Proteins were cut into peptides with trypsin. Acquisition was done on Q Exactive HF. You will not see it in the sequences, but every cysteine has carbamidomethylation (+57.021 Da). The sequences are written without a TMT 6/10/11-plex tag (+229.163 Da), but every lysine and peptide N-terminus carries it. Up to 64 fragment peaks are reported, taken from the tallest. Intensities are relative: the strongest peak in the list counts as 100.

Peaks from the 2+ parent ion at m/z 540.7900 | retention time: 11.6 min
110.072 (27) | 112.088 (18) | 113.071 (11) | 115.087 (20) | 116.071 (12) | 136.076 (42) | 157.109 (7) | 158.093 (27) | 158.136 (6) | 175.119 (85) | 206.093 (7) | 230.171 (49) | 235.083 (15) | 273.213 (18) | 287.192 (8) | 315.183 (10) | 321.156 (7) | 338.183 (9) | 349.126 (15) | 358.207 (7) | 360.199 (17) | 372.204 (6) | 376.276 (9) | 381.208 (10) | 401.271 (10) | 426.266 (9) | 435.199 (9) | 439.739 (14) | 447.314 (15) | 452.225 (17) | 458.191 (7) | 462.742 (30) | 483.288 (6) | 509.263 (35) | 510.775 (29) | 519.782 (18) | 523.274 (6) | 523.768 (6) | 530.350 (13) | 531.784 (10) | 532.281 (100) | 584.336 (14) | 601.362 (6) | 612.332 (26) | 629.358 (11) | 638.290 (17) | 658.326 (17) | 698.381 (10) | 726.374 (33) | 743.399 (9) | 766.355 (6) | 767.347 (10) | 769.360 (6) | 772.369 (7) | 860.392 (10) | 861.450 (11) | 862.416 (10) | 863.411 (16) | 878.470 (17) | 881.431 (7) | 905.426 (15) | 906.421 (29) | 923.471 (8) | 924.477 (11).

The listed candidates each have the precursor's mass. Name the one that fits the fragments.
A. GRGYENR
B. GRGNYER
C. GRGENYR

C = GRGENYR.

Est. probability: 90%
Interpreted peaks:
532.281 → precursor-NH3++
175.119 → y1
230.171 → intact tag
136.076 → immonium Y
726.374 → b5-NH3
158.093 → y1-NH3
612.332 → b4-NH3
112.088 → immonium R-NH3
638.290 → y5
452.225 → y3
629.358 → b4
531.784 → precursor-H2O++
315.183 → b4++
435.199 → y3-NH3
743.399 → b5
426.266 → b2-NH3
338.183 → y2
287.192 → b1
157.109 → y1-H2O
321.156 → y2-NH3
372.204 → b5++
601.362 → a4
483.288 → b3-NH3